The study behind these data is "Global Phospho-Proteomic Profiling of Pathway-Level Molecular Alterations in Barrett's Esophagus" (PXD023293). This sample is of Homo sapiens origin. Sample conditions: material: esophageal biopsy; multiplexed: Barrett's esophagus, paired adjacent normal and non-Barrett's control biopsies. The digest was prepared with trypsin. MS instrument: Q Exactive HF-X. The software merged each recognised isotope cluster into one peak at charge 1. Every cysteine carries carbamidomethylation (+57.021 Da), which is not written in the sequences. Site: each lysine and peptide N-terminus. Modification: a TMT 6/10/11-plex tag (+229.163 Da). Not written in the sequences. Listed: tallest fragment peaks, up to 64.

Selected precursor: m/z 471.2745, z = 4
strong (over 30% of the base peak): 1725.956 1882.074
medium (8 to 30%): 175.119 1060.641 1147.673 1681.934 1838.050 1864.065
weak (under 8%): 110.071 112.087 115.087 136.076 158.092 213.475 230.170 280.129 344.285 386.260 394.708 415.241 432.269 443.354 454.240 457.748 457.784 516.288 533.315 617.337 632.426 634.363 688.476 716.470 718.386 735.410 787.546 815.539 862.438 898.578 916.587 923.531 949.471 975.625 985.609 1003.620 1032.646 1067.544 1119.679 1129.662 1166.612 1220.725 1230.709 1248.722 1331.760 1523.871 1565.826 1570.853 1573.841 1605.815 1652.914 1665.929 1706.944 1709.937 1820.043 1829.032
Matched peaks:
175.119 y1
432.269 y3
533.315 y4
634.363 y5
735.410 y6
1067.544 y10
1166.612 y11
1523.871 y12
716.470 b2
815.539 b3
916.587 b4
1003.620 b5
1060.641 b6
1147.673 b7
1248.722 b8
158.092 y1-NH3
415.241 y3-NH3
516.288 y4-NH3
617.337 y5-NH3
718.386 y6-NH3
862.438 y8-NH3
949.471 y9-NH3
898.578 b4-H2O
985.609 b5-H2O
1129.662 b7-H2O
1230.709 b8-H2O
1331.760 b9-H2O
688.476 a2
787.546 a3
975.625 a5
1032.646 a6
1119.679 a7
1220.725 a8
1882.074 precursor
112.087 imm. R-NH3
230.170 cleaved tag
Putative peptide: EKVTSGSTTTTRR
Confidence in the match: 0.99
Other possibilities: none close
Formula: C72[13C]8H142N22[15N]2O27 | Mass error: +0.2 ppm | Protein match: Fibrinogen alpha chain (FGA, P02671) | Taxon: Homo sapiens | Neutral mass: 1881.069 Da | Stretches of unproven order: T11-R12